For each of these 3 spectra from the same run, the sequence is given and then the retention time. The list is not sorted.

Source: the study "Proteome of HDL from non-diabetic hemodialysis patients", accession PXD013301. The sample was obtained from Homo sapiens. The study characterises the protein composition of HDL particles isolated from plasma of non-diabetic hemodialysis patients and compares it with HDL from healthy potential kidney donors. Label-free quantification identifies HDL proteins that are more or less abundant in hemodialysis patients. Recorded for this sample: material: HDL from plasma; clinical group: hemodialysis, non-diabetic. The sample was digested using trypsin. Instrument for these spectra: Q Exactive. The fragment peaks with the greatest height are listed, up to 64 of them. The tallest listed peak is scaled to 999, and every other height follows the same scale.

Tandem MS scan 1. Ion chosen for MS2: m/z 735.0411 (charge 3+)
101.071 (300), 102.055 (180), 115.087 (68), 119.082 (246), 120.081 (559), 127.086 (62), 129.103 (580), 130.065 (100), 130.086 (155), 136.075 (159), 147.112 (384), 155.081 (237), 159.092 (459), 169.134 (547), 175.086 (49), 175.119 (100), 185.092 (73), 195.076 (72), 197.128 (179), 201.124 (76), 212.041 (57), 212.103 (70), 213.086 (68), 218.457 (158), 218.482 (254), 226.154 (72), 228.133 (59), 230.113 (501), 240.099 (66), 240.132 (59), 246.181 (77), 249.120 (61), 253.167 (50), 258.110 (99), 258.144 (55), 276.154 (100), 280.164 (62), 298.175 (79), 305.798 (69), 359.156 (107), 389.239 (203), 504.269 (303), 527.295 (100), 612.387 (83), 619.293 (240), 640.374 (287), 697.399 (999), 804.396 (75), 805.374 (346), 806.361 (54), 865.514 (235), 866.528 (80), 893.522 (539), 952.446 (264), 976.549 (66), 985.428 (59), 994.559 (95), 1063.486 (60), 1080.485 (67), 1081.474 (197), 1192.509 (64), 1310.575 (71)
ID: LREQLGPVTQEFWDN[+0.9840]LEK - 0.99
Peak assignments:
101.071	imm. Q
102.055	imm. E
120.081	imm. F
127.086	b2-NH3(2+)
129.103	y1-H2O
130.086	y1-NH3
147.112	y1
155.081	internal-GP
159.092	imm. W
169.134	internal-PV-CO
197.128	internal-PV
201.124	internal-VT
212.103	internal-TQ-H2O
230.113	internal-TQ
240.099	internal-EQ-H2O
253.167	b2-NH3
258.110	internal-EQ
258.144	y2-H2O
276.154	y2
280.164	internal-PVT-H2O
298.175	internal-PVT
359.156	internal-TQE
389.239	y3
504.269	y4
527.295	b4
619.293	y5
640.374	b5
697.399	b6
805.374	y6
893.522	b8
952.446	y7
976.549	b9-H2O
994.559	b9
1063.486	y8-H2O
1081.474	y8
1192.509	y9-NH3
1310.575	y10
Retention time: 40.0 min

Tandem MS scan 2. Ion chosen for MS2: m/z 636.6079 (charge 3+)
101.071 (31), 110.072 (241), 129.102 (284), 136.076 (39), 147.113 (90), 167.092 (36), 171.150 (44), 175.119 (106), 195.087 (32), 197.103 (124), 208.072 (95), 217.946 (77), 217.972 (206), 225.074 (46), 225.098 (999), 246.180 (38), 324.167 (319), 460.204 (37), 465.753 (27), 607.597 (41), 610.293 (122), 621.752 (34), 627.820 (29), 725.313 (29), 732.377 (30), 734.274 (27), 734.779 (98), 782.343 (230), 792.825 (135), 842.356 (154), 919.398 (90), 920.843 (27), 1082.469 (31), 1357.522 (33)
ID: SHVVQDC[+57.0215]YHGDGQSYR - 0.99
Peak assignments:
101.071	imm. Q
110.072	imm. H
136.076	imm. Y
167.092	internal-HG-CO
175.119	y1
195.087	internal-HG
197.103	a2
225.098	b2
324.167	b3
460.204	y8(2+)
607.597	y15(3+)
610.293	y5
621.752	y10(2+)
725.313	y6
734.779	y12-NH3(2+)
782.343	y7
792.825	y13(2+)
842.356	y14(2+)
919.398	y8
1082.469	y9
1357.522	y11
Retention time: 18.9 min

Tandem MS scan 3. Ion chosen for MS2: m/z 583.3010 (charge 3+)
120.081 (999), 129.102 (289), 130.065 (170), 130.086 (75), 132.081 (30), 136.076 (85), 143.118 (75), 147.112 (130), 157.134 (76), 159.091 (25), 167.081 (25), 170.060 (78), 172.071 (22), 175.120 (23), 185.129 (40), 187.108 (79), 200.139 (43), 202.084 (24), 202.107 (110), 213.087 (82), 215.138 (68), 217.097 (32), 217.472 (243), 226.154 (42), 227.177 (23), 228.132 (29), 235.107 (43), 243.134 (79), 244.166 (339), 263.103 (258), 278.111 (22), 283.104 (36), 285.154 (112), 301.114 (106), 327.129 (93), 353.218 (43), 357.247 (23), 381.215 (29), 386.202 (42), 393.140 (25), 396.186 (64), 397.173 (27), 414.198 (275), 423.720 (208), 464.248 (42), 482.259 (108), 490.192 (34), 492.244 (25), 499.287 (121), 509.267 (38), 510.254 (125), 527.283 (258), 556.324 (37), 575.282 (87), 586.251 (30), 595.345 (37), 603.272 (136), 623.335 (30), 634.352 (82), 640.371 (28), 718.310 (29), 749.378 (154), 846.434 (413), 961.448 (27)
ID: IEGNLIFDPN[+0.9840]NYLPK - 0.95
Peak assignments:
120.081	imm. F
129.102	y1-H2O
130.086	y1-NH3
136.076	imm. Y
147.112	y1
172.071	internal-GN
200.139	internal-NL-CO
213.087	internal-DP
215.138	a2
226.154	y2-H2O
227.177	internal-LI
228.132	internal-NL
235.107	internal-FD-CO
243.134	b2
244.166	y2
263.103	internal-FD
278.111	internal-NY
283.104	internal-EGN-H2O
285.154	internal-GNL
301.114	internal-EGN
327.129	internal-PN[+0.9840]N
357.247	y3
386.202	a4
393.140	internal-N[+0.9840]NY
396.186	b4-H2O
397.173	b4-NH3
414.198	b4
423.720	y7(2+)
490.192	internal-PN[+0.9840]NY
499.287	a5
509.267	b5-H2O
510.254	b5-NH3
527.283	b5
603.272	internal-PN[+0.9840]NYL
623.335	b6-NH3
634.352	y5
640.371	b6
749.378	y6
846.434	y7
961.448	y8
Retention time: 42.9 min